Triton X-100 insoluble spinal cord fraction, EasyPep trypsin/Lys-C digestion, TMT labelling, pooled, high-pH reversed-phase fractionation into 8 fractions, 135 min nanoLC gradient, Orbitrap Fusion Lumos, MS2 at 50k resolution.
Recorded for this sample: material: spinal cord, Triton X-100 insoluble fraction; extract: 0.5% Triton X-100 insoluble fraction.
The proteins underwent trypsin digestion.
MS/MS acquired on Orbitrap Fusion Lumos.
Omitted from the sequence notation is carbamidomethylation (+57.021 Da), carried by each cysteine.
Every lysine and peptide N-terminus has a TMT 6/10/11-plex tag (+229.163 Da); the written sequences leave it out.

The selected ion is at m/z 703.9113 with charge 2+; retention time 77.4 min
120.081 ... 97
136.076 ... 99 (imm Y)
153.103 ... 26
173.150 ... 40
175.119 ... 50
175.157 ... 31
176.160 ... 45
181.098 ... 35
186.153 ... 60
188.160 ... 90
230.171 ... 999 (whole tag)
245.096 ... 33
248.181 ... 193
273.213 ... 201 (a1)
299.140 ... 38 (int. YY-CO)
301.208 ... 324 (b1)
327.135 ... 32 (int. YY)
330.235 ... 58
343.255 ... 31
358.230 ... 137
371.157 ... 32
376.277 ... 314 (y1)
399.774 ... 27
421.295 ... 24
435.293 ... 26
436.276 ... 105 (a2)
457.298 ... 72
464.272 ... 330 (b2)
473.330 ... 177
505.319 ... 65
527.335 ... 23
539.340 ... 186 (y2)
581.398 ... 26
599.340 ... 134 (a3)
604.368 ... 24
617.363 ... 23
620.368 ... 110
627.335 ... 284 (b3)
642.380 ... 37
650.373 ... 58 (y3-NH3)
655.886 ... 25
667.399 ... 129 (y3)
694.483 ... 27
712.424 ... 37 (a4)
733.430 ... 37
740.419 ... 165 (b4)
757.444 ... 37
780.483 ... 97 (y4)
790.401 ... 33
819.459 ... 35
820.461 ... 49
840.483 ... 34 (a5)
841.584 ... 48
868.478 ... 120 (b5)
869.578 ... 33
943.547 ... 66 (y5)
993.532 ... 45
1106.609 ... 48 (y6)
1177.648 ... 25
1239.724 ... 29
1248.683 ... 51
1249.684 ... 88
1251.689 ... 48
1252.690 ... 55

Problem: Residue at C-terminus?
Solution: The residue is lysine (K).

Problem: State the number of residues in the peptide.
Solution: 7 residues in total.

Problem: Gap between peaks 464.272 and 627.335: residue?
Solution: Between the peaks lies a gap of 163.063, matching tyrosine (Y), for which the residue mass is 163.063.

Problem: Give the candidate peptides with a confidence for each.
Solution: AYYLQYK
Confidence: very high, 99%